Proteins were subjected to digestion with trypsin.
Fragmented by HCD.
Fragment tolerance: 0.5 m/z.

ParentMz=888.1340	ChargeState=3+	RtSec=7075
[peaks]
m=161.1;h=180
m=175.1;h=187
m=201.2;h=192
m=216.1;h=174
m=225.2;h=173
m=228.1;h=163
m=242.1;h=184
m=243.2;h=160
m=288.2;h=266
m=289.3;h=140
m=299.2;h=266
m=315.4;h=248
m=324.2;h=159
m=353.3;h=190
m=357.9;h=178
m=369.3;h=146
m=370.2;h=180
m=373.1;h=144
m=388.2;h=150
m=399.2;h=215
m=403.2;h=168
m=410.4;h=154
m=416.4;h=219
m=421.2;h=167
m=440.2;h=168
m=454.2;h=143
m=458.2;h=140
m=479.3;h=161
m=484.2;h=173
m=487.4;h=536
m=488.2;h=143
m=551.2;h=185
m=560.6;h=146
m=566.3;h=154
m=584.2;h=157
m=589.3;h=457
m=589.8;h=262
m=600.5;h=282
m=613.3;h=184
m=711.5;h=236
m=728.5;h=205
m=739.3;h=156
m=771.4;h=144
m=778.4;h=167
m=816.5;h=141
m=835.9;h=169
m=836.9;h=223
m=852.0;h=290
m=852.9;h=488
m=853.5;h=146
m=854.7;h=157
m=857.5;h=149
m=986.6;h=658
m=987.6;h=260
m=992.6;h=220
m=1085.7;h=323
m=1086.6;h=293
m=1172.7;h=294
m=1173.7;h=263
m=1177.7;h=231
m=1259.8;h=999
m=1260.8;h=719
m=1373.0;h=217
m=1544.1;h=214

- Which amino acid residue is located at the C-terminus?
  R, that is, arginine.

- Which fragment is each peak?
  [(1259.8, "y11"), (1260.8, "y11 iso1"), (986.6, "y8"), (487.4, "y4"), (589.3, "b10^2"), (1085.7, "y9"), (1172.7, "y10"), (600.5, "y5"), (288.2, "y2"), (1173.7, "y10 iso1"), (987.6, "y8 iso1"), (711.5, "y6-NH3"), (1177.7, "b10"), (992.6, "b8"), (416.4, "y3"), (728.5, "y6"), (175.1, "y1"), (551.2, "b4"), (835.9, "y15^2"), (324.2, "b2"), (857.5, "y7"), (488.2, "y4 iso1")]

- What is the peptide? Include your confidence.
    YC[Carbamidomethyl]VQLSQIQGLISSVEEQLAQLR (high, 99%)

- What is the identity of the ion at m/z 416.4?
  The ion observed at m/z 416.4 is y3. It represents the last 3 residues (QLR), charge 1+.

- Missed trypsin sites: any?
  Zero missed sites.

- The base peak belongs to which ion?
  What appears at m/z 1259.8 is y11, namely the last 11 residues (SSVEEQLAQLR), charge 1+.